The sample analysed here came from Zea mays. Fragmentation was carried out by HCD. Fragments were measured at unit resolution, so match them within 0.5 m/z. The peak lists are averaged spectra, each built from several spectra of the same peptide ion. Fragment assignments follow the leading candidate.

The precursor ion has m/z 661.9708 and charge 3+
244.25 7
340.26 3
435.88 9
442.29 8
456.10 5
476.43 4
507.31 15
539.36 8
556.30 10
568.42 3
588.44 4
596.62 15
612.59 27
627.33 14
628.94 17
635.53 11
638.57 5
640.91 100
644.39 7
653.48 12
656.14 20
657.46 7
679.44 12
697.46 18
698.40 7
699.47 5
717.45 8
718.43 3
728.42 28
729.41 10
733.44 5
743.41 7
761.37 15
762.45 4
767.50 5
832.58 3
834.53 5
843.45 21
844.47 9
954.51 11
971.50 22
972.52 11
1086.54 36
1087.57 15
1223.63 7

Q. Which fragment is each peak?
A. 556.30 (y4), 627.33 (y5 +A), 728.42 (y6 +T), 843.45 (y7 +D), 971.50 (y8 +Q), 1086.54 (y9 +D), 1223.63 (y10 +H), 612.59 (y10^2), 442.29 (b4), 761.37 (b7 +M[Oxidation]AT), 507.31 (b9^2 +HD), 628.94 (b11^2 +QD), 679.44 (b12^2 +T), 539.36 (y4-NH3), 954.51 (y8-NH3), 743.41 (b7-H2O), 244.25 (a2), 733.44 (a7), 656.14 (p-H2O^3), 729.41 (y6 M+1), 762.45 (b7 M+1), 844.47 (y7 M+1), 972.52 (y8 M+1), 1087.57 (y9 M+1)

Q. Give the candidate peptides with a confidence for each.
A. RDGLM[Oxidation]ATHDQDTASFFR 99%

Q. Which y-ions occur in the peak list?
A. y4, y5, y6, y7, y8, y9 and y10.

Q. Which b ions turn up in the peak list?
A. b4, b7, b9, b11 and b12.